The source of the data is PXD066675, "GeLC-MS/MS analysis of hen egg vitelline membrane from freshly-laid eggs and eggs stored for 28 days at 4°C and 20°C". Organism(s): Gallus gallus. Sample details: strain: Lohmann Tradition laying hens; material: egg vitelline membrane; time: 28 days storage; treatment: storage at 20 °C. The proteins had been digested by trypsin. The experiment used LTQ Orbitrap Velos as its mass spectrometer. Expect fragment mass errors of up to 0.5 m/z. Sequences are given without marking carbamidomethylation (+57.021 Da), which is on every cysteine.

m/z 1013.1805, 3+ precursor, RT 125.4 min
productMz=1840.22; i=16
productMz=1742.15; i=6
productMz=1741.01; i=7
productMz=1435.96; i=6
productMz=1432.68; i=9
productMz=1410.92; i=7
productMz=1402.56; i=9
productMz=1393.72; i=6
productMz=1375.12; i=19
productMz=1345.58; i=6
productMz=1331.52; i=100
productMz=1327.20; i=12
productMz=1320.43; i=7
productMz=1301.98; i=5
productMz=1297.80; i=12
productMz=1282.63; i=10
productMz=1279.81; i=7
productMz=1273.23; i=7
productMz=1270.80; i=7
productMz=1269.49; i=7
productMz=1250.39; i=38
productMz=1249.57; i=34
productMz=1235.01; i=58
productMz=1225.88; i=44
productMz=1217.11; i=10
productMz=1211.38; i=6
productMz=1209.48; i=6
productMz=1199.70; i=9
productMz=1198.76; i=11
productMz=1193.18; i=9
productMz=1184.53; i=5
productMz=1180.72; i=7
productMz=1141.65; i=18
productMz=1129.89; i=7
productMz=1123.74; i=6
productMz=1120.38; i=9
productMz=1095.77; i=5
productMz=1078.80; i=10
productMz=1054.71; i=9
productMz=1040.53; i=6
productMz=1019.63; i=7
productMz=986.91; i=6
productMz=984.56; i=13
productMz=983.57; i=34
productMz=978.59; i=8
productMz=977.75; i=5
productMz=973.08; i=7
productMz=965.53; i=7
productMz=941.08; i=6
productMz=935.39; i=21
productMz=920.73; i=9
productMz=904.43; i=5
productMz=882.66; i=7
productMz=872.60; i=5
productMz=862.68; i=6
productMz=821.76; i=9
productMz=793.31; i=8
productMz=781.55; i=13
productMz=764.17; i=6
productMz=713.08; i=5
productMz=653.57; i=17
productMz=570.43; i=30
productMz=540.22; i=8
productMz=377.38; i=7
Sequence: GCPAALPLANIYETLGVVGSATTQLYSDR - 99%
Chemical formula: C133H213N35O44S; Theoretical neutral mass: 3036.5226 Da; Mass error: -1.0 ppm; Explained intensity: 69%; Cleavages seen: 16 of 28; Order taken from the database: G1-C2, P3-L6, P7-L15
Marked peaks:
y3: 377.38
b6: 570.43
y5: 653.57
y6: 781.55
b15(2+): 793.31
b16(2+): 821.76
y7: 882.66
b18(2+): 920.73
y8: 983.57
y8 isotope: 984.56
y9: 1054.71
b11 or b22(2+): 1078.80
b23-18(2+): 1120.38
y10-18: 1123.74
y10: 1141.65
y11-18: 1180.72
b24(2+): 1193.18
y11: 1198.76
y11 isotope: 1199.70
y23-18(2+): 1225.88
y23(2+): 1235.01
b25(2+): 1249.57
y12-18: 1279.81
y24-18(2+): 1282.63
y12: 1297.80
b26(2+): 1331.52
b27(2+): 1375.12
y27(2+): 1410.92
b28(2+): 1432.68
y14-18: 1435.96
b17: 1741.01
b17 isotope: 1742.15
b18: 1840.22